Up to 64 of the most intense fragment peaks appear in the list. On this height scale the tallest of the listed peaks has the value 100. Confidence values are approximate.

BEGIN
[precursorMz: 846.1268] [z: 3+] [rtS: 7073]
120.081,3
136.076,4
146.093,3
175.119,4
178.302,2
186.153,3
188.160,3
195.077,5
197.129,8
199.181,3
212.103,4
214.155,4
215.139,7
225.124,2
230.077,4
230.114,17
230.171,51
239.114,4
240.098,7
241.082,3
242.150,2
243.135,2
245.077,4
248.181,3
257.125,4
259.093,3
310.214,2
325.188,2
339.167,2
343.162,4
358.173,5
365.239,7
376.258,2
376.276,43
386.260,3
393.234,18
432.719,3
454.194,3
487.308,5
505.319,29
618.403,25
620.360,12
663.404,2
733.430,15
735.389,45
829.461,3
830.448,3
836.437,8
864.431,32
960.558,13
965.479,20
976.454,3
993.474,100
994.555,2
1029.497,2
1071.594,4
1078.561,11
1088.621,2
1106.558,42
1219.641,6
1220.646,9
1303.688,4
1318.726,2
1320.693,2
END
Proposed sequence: [TMT6plex]-YLNDEELITQQLNDLEK[TMT6plex]
Conf.: 99%
Elemental formula: C106[13C]8H184N24[15N]2O38
Theoretical neutral mass: 2535.3474 Da
Mass error: +4.4 ppm
Species: Mus musculus
Measured neutral mass: 2535.359 Da
Order not fixed by the main ion series: L2-N3, L12-N13
Explained peaks:
| m/z | ion |
|---|---|
| 376.276 | y1 |
| 505.319 | y2 |
| 618.403 | y3 |
| 733.430 | y4 |
| 960.558 | y6 |
| 1088.621 | y7 |
| 393.234 | b1 |
| 620.360 | b3 |
| 735.389 | b4 |
| 864.431 | b5 |
| 993.474 | b6 |
| 1106.558 | b7 |
| 1219.641 | b8 |
| 1320.693 | b9 |
| 487.308 | y2-H2O |
| 829.461 | y5-H2O |
| 830.448 | y5-NH3 |
| 1071.594 | y7-NH3 |
| 976.454 | b6-NH3 |
| 365.239 | a1 |
| 836.437 | a5 |
| 965.479 | a6 |
| 1078.561 | a7 |
| 197.129 | int(IT-H2O) |
| 212.103 | int(TQ-H2O) |
| 214.155 | int(QL-CO) |
| 215.139 | int(IT) |
| 225.124 | int(EL-H2O) |
| 230.077 | int(ND) |
| 230.114 | int(TQ) |
| 241.082 | int(EE-H2O) |
| 242.150 | int(QL) |
| 243.135 | int(EL) |
| 245.077 | int(DE) |
| 257.125 | int(QQ) |
| 259.093 | int(EE) |
| 343.162 | int(LND) |
| 358.173 | int(TQQ) |
| 136.076 | Y immonium |
| 230.171 | whole tag |
| 1220.646 | b8 iso1 |

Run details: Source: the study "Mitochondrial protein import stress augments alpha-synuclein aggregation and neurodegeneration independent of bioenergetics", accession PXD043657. This one is from Mus musculus. Experimental condition: material: spinal cord, Triton X-100 insoluble fraction; extract: 0.5% Triton X-100 insoluble fraction. Protein digestion was performed with trypsin. Spectra from Orbitrap Fusion Lumos.